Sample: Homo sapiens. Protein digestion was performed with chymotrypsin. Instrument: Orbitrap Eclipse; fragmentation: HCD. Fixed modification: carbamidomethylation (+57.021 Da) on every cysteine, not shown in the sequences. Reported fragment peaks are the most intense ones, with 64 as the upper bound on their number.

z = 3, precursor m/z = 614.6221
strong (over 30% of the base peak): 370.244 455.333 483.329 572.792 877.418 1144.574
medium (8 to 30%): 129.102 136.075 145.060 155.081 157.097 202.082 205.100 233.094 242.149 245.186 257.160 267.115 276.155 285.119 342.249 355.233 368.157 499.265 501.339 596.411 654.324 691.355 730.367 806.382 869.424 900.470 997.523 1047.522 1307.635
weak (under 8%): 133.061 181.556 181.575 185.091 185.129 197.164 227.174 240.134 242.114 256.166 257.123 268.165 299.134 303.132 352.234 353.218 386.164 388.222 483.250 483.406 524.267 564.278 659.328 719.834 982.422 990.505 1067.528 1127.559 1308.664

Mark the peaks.
- 136.075: Imm-Y
- 145.060: b2
- 155.081: int(PG)
- 185.129: int(IA)
- 202.082: b3
- 205.100: int(TM-CO)
- 233.094: int(TM)
- 242.149: int(GIA)
- 257.160: int(QK)
- 268.165: int(PGI)
- 276.155: y2
- 285.119: b4-H2O
- 303.132: b4
- 386.164: b5-H2O
- 524.267: y9++
- 564.278: y10-NH3++
- 572.792: y10++
- 654.324: y11++
- 691.355: y5
- 719.834: b14++
- 806.382: y6
- 877.418: y7
- 990.505: y8
- 1047.522: y9
- 1127.559: y10-NH3
- 1144.574: y10
- 1307.635: y11

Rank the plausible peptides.
- SGGTTMYPGIADRMQKE (0.99)

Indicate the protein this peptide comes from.
Actin, cytoplasmic 2 (ACTG1, P63261), residues 300 to 316; number of other genes with the same peptide: 5.

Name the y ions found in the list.
y2, y5, y6, y7, y8, y9, y10 and y11.

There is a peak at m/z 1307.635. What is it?
At m/z 1307.635 the ion is y11, which denotes the last 11 residues (YPGIADRMQKE), charge 1+.